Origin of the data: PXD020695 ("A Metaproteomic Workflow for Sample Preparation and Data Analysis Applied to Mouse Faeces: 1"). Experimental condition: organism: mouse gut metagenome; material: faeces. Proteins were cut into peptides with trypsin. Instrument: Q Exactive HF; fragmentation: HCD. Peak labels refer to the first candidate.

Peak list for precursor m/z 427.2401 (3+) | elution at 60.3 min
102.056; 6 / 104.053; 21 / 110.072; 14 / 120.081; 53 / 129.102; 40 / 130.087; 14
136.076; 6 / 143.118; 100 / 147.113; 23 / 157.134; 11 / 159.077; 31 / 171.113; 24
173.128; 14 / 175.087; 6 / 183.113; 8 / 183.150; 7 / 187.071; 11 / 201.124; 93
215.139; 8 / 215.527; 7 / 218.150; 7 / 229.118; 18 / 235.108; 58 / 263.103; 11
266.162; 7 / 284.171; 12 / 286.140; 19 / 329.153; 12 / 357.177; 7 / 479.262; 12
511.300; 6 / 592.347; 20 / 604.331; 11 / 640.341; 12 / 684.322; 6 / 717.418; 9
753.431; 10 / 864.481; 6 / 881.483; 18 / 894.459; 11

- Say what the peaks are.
  147.11 is y1, 284.17 is y2, 511.30 is y4, 640.34 is y5, 753.43 is y6, 881.48 is y8, 171.11 is b2, 286.14 is b3, 129.10 is y1-H2O, 130.09 is y1-NH3, 266.16 is y2-H2O, 143.12 is a2, 357.18 is int(IEN), 102.06 is immonium E, 110.07 is immonium H

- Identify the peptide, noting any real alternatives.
  GLDIGAIENIHK
Est. probability: 99%